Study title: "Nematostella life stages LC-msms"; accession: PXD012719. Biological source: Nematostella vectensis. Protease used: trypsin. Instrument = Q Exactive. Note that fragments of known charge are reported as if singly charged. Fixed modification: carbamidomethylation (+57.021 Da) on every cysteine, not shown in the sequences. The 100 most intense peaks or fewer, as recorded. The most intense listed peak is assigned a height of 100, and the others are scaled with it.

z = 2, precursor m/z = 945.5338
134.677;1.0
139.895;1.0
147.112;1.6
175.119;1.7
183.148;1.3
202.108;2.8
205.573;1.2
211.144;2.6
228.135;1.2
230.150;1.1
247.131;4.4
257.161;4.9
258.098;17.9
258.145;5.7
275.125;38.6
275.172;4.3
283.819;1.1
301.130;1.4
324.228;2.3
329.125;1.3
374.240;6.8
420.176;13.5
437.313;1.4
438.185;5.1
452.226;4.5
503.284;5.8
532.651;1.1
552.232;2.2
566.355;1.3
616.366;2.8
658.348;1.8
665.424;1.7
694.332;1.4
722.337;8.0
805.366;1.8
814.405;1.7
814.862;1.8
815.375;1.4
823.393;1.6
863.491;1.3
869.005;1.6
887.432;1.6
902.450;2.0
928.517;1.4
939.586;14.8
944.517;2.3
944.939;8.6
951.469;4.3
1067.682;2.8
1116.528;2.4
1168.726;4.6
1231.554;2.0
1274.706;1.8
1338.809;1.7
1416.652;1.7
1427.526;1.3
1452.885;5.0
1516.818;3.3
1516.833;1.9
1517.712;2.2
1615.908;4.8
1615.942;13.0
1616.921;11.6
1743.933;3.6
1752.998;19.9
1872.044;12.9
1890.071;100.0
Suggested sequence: HHYNGITKPLLLEVQK, probability 99%
Modifications: none; Monoisotopic mass: 1889.0523 Da; Backbone bonds with an ion: 12 of 15; From protein: Acid phosphatase (NEMVEDRAFT_v1g239170, A7RLP2); Location: 224-239; Species: Nematostella vectensis; Neutral mass: 1889.053 Da
Explained peaks:
| m/z | ion |
|---|---|
| 147.11 | y1 |
| 183.15 | internal PL-CO |
| 211.14 | internal PL |
| 228.14 | internal VQ |
| 230.15 | internal TK |
| 247.13 | a2 |
| 257.16 | y2-H2O |
| 258.15 | y2-NH3 |
| 275.13 | b2 |
| 275.17 | y2 |
| 301.13 | internal HY |
| 324.23 | internal PLL |
| 374.24 | y3 |
| 420.18 | b3-H2O |
| 437.31 | internal PLLL |
| 438.19 | b3 |
| 503.28 | y4 |
| 552.23 | b4 |
| 566.36 | internal PLLLE |
| 616.37 | y5 |
| 665.42 | internal PLLLEV |
| 722.34 | b6 |
| 805.37 | b7-H2O |
| 823.39 | b7 |
| 863.49 | b15-H2O^2 |
| 939.59 | y8 |
| 951.47 | b8 |
| 1067.68 | y9 |
| 1168.73 | y10 |
| 1274.71 | b11 |
| 1452.89 | y13 |
| 1516.83 | b13 |
| 1615.91 | b14 |
| 1615.94 | y14 |
| 1743.93 | b15 |
| 1753.00 | y15 |
| 1890.07 | p |